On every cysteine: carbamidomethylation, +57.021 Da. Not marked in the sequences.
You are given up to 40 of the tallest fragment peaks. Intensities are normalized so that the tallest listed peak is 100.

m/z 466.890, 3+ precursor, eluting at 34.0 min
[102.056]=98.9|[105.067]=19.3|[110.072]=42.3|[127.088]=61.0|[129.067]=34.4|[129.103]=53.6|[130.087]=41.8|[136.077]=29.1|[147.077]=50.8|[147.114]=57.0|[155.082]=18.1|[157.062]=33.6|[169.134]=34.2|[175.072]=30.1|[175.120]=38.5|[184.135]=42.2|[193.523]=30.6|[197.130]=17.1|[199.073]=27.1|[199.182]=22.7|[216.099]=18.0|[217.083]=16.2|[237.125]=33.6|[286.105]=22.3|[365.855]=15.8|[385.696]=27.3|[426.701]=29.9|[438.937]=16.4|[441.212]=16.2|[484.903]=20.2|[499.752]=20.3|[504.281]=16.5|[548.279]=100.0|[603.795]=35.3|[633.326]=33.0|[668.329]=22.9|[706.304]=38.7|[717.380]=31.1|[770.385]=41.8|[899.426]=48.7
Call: SSEPVQ[+0.9840]HEESIR
Confidence in the match: 99%
Modifications: deamidation on Q6; Molecular formula: C57H91N17O24; Monoisotopic mass: 1397.6423 Da; Share of listed intensity explained: 55%; Protein match: Tight junction protein 2 (TJP2, Q9UDY2); Residues: 952-963; Taxon: Homo sapiens; Neutral mass: 1397.648 Da
Peak annotations:
- 548.28: y9^2
- 102.06: imm E
- 147.08: a2
- 899.43: y7
- 110.07: imm H
- 770.39: y6
- 175.12: y1
- 603.80: y10-H2O^2
- 169.13: internal PV-CO
- 157.06: b2-H2O
- 633.33: y5
- 175.07: b2
- 385.70: y6^2
- 199.07: internal SE-H2O
- 286.11: b3-H2O
- 499.75: y8^2
- 197.13: internal PV
- 504.28: y4
- 217.08: internal SE
- 441.21: y7-H2O^2
- 365.86: y9^3

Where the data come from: The specimen is from Homo sapiens. The sample: material: saliva; clinical group: healthy; fraction: 4. The digestion used trypsin. How were the ions fragmented? By HCD.